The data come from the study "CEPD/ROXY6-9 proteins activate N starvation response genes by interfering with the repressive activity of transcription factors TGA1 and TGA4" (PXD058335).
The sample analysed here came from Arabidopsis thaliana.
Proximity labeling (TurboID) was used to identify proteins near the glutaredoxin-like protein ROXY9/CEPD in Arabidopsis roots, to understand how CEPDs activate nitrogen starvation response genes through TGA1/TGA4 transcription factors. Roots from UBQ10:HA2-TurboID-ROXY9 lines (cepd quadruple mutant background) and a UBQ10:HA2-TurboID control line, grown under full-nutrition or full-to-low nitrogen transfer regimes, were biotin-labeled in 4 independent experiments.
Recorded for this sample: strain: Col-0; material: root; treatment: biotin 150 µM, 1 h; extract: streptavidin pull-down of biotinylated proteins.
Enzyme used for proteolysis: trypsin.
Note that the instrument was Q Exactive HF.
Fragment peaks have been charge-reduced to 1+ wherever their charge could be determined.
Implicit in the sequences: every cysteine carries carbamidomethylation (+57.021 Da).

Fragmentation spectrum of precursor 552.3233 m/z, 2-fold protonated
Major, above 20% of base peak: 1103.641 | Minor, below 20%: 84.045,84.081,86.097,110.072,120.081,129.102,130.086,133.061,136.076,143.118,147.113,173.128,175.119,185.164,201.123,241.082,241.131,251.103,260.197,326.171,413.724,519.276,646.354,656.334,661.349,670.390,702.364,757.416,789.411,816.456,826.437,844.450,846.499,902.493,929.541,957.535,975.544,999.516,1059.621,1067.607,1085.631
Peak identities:
147.11,y(1) +K
260.20,y(2) +I
846.50,y(8)
670.39,b(6)
757.42,b(7) +S
844.45,b(8) +S
957.54,b(9) +I
129.10,y(1)-H2O
130.09,y(1)-NH3
241.13,b(2)-NH3
826.44,b(8)-H2O
413.72,b(8)-H2O(2+)
816.46,a(8)
929.54,a(9)
1103.64,p
84.05,imm. E-H2O
84.08,imm. K-NH3
86.10,imm. L/I
Putative peptide: TRLEGLSSIK
Chance of being right: 0.99
Matched intensity: 78%
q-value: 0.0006
Order taken from the database: T1-R2, L3-L6